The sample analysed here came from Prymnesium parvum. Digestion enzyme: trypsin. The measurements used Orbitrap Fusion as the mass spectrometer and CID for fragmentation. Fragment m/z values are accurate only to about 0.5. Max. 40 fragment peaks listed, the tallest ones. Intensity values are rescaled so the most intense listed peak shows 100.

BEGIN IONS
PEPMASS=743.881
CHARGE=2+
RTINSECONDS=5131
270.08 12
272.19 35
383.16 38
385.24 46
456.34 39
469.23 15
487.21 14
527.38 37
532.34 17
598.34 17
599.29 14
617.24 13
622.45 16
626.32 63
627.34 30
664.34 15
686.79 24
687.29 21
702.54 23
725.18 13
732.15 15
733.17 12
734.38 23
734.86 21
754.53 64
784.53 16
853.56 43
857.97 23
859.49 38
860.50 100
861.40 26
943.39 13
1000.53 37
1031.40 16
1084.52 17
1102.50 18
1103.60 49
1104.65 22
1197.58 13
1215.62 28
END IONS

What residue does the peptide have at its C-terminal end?
R, that is, arginine.

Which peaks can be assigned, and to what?
y2 +PR 272.19
y3 +L 385.24
y4 +A 456.34
y5 +A 527.38
y6 +V 626.32
y7 +Q 754.53
y8 +V 853.56
y9 +F 1000.53
b5 487.21
b8 +FVQ 861.40
b10 +VA 1031.40
b11 +A 1102.50
b12 +L 1215.62
b5-H2O 469.23
b6-NH3 617.24
b9-NH3 943.39
b11-H2O 1084.52
b12-H2O 1197.58
precursor-H2O++ 734.86
y6 M+1 627.34

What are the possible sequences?
EGDNAFVQVAALPR
Reliability: 99%

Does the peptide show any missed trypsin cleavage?
Zero.

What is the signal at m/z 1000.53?
mz=1000.53; ion=y9; description=the last 9 residues (FVQVAALPR), charge 1+

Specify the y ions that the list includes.
y2, y3, y4, y5, y6, y7, y8 and y9.